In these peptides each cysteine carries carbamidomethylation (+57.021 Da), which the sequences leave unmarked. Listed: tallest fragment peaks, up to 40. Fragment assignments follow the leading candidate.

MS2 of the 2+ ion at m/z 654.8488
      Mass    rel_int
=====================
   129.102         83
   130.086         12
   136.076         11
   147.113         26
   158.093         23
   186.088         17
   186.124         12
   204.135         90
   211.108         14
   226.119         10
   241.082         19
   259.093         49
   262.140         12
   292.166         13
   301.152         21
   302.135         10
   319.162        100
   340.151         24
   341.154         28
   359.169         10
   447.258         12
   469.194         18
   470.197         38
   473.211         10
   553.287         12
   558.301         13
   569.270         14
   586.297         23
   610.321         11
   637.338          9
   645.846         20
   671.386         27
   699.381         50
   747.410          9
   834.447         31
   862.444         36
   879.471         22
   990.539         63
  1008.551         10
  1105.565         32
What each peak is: 129.102 = y1-H2O; 130.086 = y1-NH3; 136.076 = Y immonium; 147.113 = y1; 186.124 = y2-H2O; 204.135 = y2; 292.166 = internal-YK; 301.152 = y3-H2O; 302.135 = y3-NH3; 319.162 = y3; 341.154 = b3-H2O; 359.169 = b3; 447.258 = y4; 473.211 = b4; 553.287 = b9²⁺; 558.301 = a5; 569.270 = b5-NH3; 586.297 = b5; 610.321 = y5; 645.846 = prec-H2O²⁺; 671.386 = a6; 699.381 = b6; 834.447 = a7; 862.444 = b7; 990.539 = b8; 1105.565 = b9
Call: SDRNLIYKN(deam)GK (very high)
Modified residues: deamidation on N9 | Chemical formula: C56H93N17O19 | Calculated monoisotopic mass: 1307.6834 Da | Mass error: -0.2 ppm | Explained intensity: 74% | Backbone bonds with an ion: 8 of 10 | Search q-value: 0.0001 | Organism: Fusobacterium nucleatum | Neutral mass: 1307.683 Da | Order not shown by the fragments: S1-R3

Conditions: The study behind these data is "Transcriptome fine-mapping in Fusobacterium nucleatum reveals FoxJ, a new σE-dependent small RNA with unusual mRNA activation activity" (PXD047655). The sample comes from Fusobacterium nucleatum subsp. nucleatum ATCC 23726. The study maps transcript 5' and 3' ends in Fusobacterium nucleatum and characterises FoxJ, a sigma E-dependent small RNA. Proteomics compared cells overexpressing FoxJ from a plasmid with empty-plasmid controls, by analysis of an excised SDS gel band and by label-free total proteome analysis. The sample: strain: ATCC 23726; material: cells; genome: NZ_CP028109.1. Enzymatic digestion was performed using trypsin. Setup: Orbitrap Fusion, HCD.